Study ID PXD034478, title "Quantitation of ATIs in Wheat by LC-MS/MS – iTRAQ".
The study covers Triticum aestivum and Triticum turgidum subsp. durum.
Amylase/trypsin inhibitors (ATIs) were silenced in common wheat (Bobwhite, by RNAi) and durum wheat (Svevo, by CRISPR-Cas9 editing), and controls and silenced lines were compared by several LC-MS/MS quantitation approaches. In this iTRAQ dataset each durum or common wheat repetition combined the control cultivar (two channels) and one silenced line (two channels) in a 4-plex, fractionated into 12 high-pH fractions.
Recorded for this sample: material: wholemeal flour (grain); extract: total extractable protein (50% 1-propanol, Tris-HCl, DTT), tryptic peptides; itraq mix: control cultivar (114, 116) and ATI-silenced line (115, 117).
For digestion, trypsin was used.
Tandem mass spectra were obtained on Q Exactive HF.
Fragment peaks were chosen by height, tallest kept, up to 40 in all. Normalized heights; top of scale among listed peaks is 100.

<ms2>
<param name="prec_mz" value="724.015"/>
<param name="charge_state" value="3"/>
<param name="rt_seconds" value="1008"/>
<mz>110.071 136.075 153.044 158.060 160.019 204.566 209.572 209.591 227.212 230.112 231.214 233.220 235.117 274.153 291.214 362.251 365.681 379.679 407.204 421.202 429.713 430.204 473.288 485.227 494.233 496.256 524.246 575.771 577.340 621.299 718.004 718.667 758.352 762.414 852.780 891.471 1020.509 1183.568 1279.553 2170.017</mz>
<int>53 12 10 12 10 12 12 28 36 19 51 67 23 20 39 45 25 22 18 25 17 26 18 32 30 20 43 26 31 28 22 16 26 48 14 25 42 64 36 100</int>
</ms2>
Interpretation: [+144.1021]-ESYPHTQYEEGQSQAK[+144.1021] - confident
PTMs: an iTRAQ 4-plex tag on the N-terminus and an iTRAQ 4-plex tag on K16
Elemental formula: C88[13C]6H140N24[15N]2O33
Calculated mass: 2169.0218 Da
Cleavages seen: 12 of 15
Precursor neutral mass: 2169.023 Da
Specificity: one end was not made by the enzyme
Stretches of unproven order: S2-Y3, G11-Q12, S13-Q14
Fragment ions:
* 291.214 = y1
* 362.251 = y2
* 577.340 = y4
* 762.414 = y6
* 891.471 = y7
* 1020.509 = y8
* 1183.568 = y9
* 274.153 = b1
* 524.246 = b3
* 621.299 = b4
* 758.352 = b5
* 379.679 = b5^2+
* 430.204 = b6^2+
* 494.233 = b7^2+
* 575.771 = b8^2+
* 1279.553 = b9
* 473.288 = y3-NH3
* 421.202 = b6-H2O^2+
* 485.227 = b7-H2O^2+
* 496.256 = a3
* 718.004 = p-H2O^3+
* 2170.017 = p
* 230.112 = internal-TQ
* 235.117 = internal-PH
* 110.071 = immonium H
* 136.075 = immonium Y